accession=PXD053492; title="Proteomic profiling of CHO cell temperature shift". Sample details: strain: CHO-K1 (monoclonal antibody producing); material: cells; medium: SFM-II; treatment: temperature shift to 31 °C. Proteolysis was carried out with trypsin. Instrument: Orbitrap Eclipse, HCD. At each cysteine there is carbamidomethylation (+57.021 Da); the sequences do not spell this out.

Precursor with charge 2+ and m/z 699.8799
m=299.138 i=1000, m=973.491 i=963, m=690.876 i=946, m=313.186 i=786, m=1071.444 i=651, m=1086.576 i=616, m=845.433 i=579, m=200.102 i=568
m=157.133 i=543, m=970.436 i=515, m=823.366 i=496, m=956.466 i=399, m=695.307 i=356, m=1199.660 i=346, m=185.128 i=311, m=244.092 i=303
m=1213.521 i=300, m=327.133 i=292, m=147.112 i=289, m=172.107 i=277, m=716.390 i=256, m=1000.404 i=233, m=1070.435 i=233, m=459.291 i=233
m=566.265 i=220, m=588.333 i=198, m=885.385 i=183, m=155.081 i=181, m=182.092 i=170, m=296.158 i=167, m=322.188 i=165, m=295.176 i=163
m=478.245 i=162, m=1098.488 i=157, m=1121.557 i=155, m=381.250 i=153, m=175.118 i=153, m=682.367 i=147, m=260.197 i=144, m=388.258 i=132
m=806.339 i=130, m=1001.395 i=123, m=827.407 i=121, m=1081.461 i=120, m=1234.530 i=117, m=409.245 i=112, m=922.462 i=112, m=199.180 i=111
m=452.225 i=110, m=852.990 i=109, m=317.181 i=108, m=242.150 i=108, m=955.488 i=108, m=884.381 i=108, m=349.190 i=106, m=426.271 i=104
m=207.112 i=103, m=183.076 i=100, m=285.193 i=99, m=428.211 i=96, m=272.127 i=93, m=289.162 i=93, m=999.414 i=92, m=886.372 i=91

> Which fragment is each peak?
| m/z | ion |
|---|---|
| 147.11 | y1 +K |
| 260.20 | y2 +I |
| 388.26 | y3 +Q |
| 459.29 | y4 +A |
| 588.33 | y5 +E |
| 716.39 | y6 +Q |
| 845.43 | y7 +E |
| 973.49 | y8 +Q |
| 1086.58 | y9 +I |
| 1199.66 | y10 +L |
| 200.10 | b2 +QA |
| 313.19 | b3 +L |
| 426.27 | b4 +I |
| 955.49 | y8-18 |
| 956.47 | y8-17 |
| 478.25 | y8-18^2 |
| 182.09 | b2-18 |
| 183.08 | b2-17 |
| 295.18 | b3-18 |
| 296.16 | b3-17 |
| 409.25 | b4-17 |
| 922.46 | b8-18 |
| 1121.56 | b10-18 |
| 172.11 | a2 |
| 285.19 | a3 |
| 690.88 | parent-18^2 |
| 157.13 | int(AL-28) |
| 185.13 | int(AL) |
| 242.15 | int(IQ) |

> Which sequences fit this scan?
QALIQEQEAQIK
Confidence: 99%

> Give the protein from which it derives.
Bone marrow stromal antigen 2 (Bst2, Q6WRU0), residues 114 to 125 (other genes whose proteins hold it: 2).